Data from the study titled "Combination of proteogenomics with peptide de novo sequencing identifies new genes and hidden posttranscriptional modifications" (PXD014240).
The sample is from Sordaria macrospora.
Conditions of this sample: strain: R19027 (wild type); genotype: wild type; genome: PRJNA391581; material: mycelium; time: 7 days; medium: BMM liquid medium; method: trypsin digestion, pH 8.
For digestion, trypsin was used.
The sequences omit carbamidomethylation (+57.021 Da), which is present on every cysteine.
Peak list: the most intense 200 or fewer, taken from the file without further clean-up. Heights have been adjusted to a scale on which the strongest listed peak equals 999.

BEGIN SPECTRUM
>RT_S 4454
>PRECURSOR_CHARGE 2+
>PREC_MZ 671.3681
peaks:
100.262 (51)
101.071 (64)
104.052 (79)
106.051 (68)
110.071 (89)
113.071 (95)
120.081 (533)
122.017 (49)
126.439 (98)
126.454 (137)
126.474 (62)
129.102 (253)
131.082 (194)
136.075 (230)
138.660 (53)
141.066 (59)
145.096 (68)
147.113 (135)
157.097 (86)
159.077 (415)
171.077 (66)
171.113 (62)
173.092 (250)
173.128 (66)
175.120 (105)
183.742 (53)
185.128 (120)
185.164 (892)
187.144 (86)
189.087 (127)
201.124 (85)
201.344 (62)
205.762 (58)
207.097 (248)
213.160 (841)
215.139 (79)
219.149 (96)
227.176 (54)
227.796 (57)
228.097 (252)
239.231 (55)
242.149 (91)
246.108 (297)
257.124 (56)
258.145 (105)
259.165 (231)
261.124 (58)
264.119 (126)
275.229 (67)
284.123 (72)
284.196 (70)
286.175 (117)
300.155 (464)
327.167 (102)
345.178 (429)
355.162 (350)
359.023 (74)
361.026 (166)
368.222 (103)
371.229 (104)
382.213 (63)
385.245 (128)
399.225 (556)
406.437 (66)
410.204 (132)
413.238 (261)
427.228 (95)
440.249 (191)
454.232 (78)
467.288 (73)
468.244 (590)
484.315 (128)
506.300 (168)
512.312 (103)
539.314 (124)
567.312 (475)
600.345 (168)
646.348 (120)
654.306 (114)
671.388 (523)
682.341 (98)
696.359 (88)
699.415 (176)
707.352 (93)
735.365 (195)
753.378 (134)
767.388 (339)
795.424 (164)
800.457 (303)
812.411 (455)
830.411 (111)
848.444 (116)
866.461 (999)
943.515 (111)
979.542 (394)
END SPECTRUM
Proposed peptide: VLADLPEGAIVGTS (99%)
Modifications: none
Elemental formula: C59H100N14O21
Precursor mass error: +2.2 ppm
Explained intensity: 50%
Bond coverage: 10 of 13
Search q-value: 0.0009
Protein match: Porphobilinogen deaminase (SMACR_07975, A0A8S8ZMP3)
Protein positions: 124-137
Cleavage: one end was not made by the enzyme
Peak identities: y1 106.051, y2 207.097, y3 264.119, y9 830.411, y10 943.515, b2 213.160, b3 284.196, b4 399.225, b5 512.312, b8 795.424, b9 866.461, b10 979.542, y2-18 189.087, y3-18 246.108, y4-18 345.178, y9-18 812.411, b9-18 848.444, a2 185.164, a4 371.229, a5 484.315, int GAI 242.149, int VGT 258.145, int PEG 284.123, int LAD 300.155, int PEGA 355.162, int LADL 413.238, int PEGAI 468.244, int PEGAIV 567.312